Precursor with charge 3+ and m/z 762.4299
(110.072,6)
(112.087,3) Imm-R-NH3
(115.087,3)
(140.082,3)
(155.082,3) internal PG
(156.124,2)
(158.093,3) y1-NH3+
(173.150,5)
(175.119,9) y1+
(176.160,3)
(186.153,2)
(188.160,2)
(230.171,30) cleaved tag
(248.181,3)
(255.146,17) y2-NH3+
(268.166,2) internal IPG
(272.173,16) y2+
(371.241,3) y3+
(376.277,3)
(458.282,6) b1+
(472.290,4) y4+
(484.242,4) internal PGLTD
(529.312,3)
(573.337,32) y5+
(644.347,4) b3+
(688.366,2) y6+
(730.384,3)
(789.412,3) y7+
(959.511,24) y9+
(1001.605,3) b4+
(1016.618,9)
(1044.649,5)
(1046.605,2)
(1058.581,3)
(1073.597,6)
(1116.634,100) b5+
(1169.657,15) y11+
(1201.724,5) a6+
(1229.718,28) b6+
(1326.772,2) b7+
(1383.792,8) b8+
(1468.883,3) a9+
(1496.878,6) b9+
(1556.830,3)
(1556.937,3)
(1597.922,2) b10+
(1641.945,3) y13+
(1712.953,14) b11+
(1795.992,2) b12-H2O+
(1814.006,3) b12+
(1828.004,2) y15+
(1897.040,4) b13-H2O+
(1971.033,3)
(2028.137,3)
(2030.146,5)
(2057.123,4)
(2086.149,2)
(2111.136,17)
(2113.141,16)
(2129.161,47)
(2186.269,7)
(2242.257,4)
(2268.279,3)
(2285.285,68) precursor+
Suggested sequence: [TMT6plex]-K[Succinyl]GEK[TMT6plex]DIPGLTDTTVPR (0.90)
Molecular formula: C94[13C]8H171N23[15N]2O33
Theoretical neutral mass: 2284.2680 Da
Mass error: -0.1 ppm
Explained intensity: 71%
Protein match: Small ribosomal subunit protein eS6 (RPS6, P62753)
Protein positions: 116-131
Measured neutral mass: 2284.268 Da

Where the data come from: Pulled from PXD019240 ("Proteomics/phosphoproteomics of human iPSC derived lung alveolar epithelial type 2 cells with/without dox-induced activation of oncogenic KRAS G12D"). The sample was obtained from Homo sapiens. Recorded for this sample: strain: iPSC line with NKX2-1 GFP and SFTPC tdTomato reporters; material: iPSC-derived alveolar epithelial type 2 cells; genotype: doxycycline-inducible KRAS G12D in AAVS1; extract: whole proteome; tmt mix: doxycycline vs vehicle. The protease here was trypsin. Note that the instrument was Q Exactive HF-X. Where isotope peaks gave a fragment's charge, it was converted to its singly charged m/z.